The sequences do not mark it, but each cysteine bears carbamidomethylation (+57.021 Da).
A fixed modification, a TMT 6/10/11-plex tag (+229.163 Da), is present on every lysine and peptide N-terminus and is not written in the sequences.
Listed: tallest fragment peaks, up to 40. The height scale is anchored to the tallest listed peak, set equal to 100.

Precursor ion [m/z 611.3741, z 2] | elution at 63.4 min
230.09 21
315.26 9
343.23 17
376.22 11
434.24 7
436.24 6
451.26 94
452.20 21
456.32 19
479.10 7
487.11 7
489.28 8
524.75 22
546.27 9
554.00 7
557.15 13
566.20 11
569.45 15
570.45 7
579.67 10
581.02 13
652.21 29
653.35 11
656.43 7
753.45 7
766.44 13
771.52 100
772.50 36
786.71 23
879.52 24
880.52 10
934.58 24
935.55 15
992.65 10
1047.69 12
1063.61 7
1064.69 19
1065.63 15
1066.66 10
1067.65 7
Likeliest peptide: LLLSDYIR - very high, 99%
Modifications: only the fixed ones
Elemental formula: C54[13C]4H97N12[15N]O15
Calculated monoisotopic mass: 1220.7332 Da
Precursor mass error: +0.4 ppm
Matched intensity: 64%
Protein match: Cleavage and polyadenylation specificity factor subunit 3 (PECAL_1P17790, A0A8J2SCU8)
Protein's organism: Pelagomonas calceolata
Measured neutral mass: 1220.734 Da
Order taken from the database: none
Fragment annotation:
315.26  a1
343.23  b1
434.24  y3-NH3
451.26  y3
452.20  y3 iso1
456.32  b2
566.20  y4
569.45  b3
570.45  b3 iso1
653.35  y5
656.43  b4
753.45  b5-H2O
766.44  y6
771.52  b5
772.50  b5 iso1
879.52  y7
880.52  y7 iso1
934.58  b6
935.55  b6 iso1
1047.69  b7

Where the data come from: The sample is from Pelagomonas calceolata. Recorded for this sample: strain: CCMP1756; material: cells; medium: Aquil synthetic seawater; mixed conditions: iron replete, deplete and resupply at high and low light, day and night, plus pooled reference; fraction: 9. Cleavage enzyme: trypsin. Instrument = LTQ Orbitrap Velos; fragmentation = CID. Fragment masses are of low resolution, good to about 0.5 m/z.